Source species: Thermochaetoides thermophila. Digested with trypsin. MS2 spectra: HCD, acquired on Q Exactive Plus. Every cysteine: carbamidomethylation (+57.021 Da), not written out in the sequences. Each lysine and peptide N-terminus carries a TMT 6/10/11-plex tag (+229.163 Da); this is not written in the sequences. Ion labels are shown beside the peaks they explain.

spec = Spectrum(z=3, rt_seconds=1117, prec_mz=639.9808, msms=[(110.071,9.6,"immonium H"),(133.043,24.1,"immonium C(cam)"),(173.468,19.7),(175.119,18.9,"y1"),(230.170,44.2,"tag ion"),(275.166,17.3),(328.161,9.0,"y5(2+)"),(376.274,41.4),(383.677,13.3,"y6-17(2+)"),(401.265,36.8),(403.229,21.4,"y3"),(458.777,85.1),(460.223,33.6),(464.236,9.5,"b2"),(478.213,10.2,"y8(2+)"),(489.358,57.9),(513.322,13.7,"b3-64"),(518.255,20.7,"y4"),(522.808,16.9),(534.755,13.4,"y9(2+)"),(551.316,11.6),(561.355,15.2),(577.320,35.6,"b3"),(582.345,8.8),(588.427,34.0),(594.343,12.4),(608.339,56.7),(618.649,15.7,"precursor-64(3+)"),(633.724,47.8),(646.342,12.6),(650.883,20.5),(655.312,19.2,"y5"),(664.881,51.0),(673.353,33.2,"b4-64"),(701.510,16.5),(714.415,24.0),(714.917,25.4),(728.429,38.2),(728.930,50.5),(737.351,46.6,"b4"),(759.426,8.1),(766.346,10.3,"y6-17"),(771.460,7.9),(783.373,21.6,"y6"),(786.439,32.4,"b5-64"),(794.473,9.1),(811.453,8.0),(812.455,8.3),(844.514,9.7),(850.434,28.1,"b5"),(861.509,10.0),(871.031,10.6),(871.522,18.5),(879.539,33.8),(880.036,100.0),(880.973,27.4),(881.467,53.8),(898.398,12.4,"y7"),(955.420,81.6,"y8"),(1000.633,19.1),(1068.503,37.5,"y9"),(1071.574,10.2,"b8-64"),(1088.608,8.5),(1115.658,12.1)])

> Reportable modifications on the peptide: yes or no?
Yes. Modification entry: oxidation on M1.

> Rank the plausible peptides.
M(+15.99)SICILGDQHDIDR (99%)

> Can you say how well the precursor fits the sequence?
Referenced to the computed m/z of 639.9835, the error is -4.2 ppm.

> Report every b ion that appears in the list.
b2, b3, b4 and b5.

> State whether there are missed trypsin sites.
None present.